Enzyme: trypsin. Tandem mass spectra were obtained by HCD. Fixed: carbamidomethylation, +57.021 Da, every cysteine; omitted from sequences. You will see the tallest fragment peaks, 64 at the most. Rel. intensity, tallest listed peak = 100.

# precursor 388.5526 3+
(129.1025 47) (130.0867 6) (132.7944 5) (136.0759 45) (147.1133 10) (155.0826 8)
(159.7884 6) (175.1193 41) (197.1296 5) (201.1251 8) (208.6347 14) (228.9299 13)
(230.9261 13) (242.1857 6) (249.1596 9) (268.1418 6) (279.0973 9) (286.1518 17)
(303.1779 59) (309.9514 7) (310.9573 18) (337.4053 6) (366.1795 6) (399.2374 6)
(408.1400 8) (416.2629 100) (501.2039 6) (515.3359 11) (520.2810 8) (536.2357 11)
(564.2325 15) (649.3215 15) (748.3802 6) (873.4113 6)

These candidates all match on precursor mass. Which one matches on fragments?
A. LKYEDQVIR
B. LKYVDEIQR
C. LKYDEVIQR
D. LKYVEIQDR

Answer: C
The matched b and y ions number 4 for A, 6 for B, 9 for C and 2 for D.

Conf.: firm, 98%
Fragment assignments: 416.26 -> y3; 303.18 -> y2; 136.08 -> Imm-Y; 175.12 -> y1; 286.15 -> y2-17; 649.32 -> b5; 208.63 -> y3(2+); 515.34 -> y4; 536.24 -> KYDE internal; 279.10 -> YD internal; 520.28 -> b4; 408.14 -> YDE internal; 748.38 -> b6; 399.24 -> y3-17; 242.19 -> b2; 366.18 -> b6-17(2+)